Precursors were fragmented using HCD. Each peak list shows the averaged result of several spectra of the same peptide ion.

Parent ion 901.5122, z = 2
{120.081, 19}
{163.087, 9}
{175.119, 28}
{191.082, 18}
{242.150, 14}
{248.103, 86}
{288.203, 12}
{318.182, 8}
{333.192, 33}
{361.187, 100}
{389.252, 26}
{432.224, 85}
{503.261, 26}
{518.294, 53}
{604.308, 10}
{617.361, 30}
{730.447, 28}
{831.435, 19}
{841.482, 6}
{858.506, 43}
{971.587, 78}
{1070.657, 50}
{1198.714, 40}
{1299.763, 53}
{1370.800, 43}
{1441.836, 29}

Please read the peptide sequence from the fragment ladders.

Precursor: m/z 901.5122; charge: 2+; neutral mass: 1801.010 Da.

y series, read from the C-terminus, beginning at water plus a proton (19.018):
y1 175.119: +156.101 = R
y2 288.203: +113.084 = L/I
y3 389.252: +101.049 = T
y4 518.294: +129.042 = E
y5 617.361: +99.067 = V
y6 730.447: +113.086 = L/I
y7 858.506: +128.059 = Q
y8 971.587: +113.081 = L/I
y9 1070.657: +99.070 = V
y10 1198.714: +128.057 = Q
y11 1299.763: +101.049 = T
y12 1370.800: +71.037 = A
y13 1441.836: +71.036 = A
Subtract the last y ion from the whole peptide (MH+): 360.18 = an unresolved gap

The b series goes from the N-terminus, and its starting value is a proton (1.007):
b1 191.082: +190.075 = F with the terminal +43.01
b2 248.103: +57.021 = G
b3 361.187: +113.084 = L/I
b4 432.224: +71.037 = A
b5 503.261: +71.037 = A
b6 604.308: +101.047 = T
b8 831.435: +227.127 = tentatively A + R, or L/I + N, or Q + V, order unknown

Match: [+43.0058]-FGLAATQVLQLVETLR, calculated mass 1801.010 Da. The mass differences alone cannot distinguish L from I.

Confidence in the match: 99%
Matched peaks:
- 120.081: imm F
- 163.087: a1
- 175.119: y1
- 191.082: b1
- 242.150: int LQ
- 248.103: b2
- 288.203: y2
- 333.192: a3
- 361.187: b3
- 389.252: y3
- 432.224: b4
- 503.261: b5
- 518.294: y4
- 604.308: b6
- 617.361: y5
- 730.447: y6
- 831.435: b8
- 841.482: y7-17
- 858.506: y7
- 971.587: y8
- 1070.657: y9
- 1198.714: y10
- 1299.763: y11
- 1370.800: y12
- 1441.836: y13